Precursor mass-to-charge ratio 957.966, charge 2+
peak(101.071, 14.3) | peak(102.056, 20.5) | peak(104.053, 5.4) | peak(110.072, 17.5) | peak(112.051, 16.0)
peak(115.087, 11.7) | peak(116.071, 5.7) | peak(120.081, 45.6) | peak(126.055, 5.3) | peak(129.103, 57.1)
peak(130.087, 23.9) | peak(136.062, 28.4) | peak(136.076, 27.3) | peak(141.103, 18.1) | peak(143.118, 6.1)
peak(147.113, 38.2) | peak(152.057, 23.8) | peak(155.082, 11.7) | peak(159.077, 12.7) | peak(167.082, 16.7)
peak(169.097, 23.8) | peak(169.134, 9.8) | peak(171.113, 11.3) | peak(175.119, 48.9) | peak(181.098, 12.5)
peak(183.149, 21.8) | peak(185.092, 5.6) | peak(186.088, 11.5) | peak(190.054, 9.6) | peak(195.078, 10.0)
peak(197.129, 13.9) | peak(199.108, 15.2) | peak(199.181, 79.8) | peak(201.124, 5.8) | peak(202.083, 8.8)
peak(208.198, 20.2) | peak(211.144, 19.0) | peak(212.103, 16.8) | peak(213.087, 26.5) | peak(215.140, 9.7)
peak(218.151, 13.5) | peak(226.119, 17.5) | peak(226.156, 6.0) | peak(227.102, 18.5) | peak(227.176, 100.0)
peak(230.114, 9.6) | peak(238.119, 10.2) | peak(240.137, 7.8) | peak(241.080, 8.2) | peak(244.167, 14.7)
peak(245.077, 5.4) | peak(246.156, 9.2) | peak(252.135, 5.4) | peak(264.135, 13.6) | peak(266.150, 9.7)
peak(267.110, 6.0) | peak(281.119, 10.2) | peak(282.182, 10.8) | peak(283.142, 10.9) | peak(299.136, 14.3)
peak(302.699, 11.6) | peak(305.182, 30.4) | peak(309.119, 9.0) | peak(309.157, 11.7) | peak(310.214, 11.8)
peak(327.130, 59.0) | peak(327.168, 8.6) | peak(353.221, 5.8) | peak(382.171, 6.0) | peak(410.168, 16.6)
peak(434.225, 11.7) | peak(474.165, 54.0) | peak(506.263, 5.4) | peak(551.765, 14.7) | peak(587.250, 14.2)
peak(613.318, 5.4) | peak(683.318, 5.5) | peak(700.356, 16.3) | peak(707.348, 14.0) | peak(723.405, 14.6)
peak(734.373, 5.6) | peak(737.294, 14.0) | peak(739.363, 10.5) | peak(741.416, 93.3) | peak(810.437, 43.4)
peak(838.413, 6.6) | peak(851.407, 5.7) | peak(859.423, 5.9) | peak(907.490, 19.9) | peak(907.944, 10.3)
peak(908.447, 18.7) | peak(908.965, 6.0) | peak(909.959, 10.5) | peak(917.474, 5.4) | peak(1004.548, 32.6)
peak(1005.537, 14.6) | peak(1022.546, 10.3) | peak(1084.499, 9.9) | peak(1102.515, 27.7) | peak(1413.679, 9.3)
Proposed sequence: ILLPDNM[Oxidation]PPS[Phospho]PPLESAK
Probability: 99%
Close rivals: none
Modifications: oxidation on M7 and phosphorylation on S10
Molecular formula: C82H136N19O29PS
Matched intensity: 42%
Bonds covered: 7 of 16
Protein match: DDT domain-containing protein (crf4-2, Q7RXP4)
Observed mass: 1913.917 Da
Order not shown by the fragments: L3-M7, P8-S10, P11-L13
Annotation: immonium E 102.056 | immonium M 104.053 | y1-H2O 129.103 | y1-NH3 130.087 | y1 147.113 | a2 199.181 | y2-NH3 201.124 | y2 218.151 | b2 227.176 | y3 305.182 | internal PDN 327.130 | y4 434.225 | internal PDNM[Oxidation] 474.165 | y10++ 551.765 | y7-H2O 723.405 | y7 741.416 | y8-H3PO4 810.437 | y9-H3PO4 907.490 | y10-H3PO4 1004.548 | y10 1102.515

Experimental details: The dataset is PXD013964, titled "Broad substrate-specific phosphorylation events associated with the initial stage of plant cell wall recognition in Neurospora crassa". The sample originates from Neurospora crassa. Sample conditions: strain: FGSC 2489; genotype: wild type; medium: Vogel's salts, pre-grown on 2% sucrose; treatment: cellobiose; dose: 0.5%; time: 2 minute; extract: IMAC phosphopeptide enrichment. The peptides result from digestion with trypsin. Mass spectrometer used: Q Exactive.